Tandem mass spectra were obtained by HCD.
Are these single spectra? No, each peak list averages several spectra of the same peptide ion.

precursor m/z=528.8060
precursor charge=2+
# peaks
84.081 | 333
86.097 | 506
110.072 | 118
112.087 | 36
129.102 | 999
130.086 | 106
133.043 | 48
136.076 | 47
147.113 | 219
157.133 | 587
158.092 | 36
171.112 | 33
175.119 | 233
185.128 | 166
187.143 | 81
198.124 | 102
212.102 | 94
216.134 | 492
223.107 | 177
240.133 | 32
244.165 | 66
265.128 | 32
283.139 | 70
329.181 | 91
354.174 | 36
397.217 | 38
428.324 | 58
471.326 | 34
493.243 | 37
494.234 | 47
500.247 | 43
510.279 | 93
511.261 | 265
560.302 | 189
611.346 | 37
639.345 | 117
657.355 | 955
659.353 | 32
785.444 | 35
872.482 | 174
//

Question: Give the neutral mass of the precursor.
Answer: 1055.597 Da, calculated as (m/z − 1.00728) × 2.

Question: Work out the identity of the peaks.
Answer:
  147.113 y1
  560.302 y6
  657.355 y7
  329.181 y7 2+
  785.444 y8
  872.482 y9
  185.128 b2
  129.102 y1-H2O
  130.086 y1-NH3
  639.345 y7-H2O
  157.133 a2
  244.165 a3
  198.124 internal SK-H2O
  216.134 internal SK
  84.081 K-NH3 immonium
  86.097 L/I immonium

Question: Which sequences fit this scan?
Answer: AISKPPAGSTK
P(correct): 0.99

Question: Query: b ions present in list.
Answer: b2.

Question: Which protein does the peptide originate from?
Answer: Proto-oncogene vav (Vav1, P27870), residues 772 to 782.

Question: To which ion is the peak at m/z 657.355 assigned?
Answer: The identity of the m/z 657.355 peak is y7: the last 7 residues (PPAGSTK), charge 1+.